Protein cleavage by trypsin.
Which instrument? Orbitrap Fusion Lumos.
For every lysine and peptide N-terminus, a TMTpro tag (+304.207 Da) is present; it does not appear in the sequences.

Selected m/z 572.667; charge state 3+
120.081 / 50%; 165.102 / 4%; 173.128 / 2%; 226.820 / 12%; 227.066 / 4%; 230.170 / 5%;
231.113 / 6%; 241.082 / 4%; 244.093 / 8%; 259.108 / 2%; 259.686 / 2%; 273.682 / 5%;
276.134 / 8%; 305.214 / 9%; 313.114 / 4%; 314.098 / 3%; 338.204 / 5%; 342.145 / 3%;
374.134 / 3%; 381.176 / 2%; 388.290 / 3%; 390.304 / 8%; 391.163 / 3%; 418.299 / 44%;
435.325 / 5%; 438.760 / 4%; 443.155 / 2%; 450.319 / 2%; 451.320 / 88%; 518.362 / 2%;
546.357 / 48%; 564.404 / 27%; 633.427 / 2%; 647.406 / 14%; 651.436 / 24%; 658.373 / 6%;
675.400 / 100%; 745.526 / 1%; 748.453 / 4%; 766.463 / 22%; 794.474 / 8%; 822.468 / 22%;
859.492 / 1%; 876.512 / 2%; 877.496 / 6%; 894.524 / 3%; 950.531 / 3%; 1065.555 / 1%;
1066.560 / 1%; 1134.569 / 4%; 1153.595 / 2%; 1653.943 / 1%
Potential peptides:
- LQEFQDSLK: 99%
Chemical formula: C65[13C]14H128N14[15N]4O23 | Theoretical neutral mass: 1714.9751 Da | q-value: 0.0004 | Residues whose order the peaks leave open: none
Explained peaks:
451.320,y1
564.404,y2
651.436,y3
766.463,y4
894.524,y5
418.299,b1
546.357,b2
675.400,b3
822.468,b4
950.531,b5
1065.555,b6
633.427,y3-H2O
748.453,y4-H2O
876.512,y5-H2O
877.496,y5-NH3
438.760,y5-H2O 2+
658.373,b3-NH3
1134.569,b7-H2O
390.304,a1
518.362,a2
647.406,a3
794.474,a4
244.093,internal-QD
276.134,internal-FQ
391.163,internal-FQD
120.081,immonium F
305.214,whole tag
1066.560,b6 iso1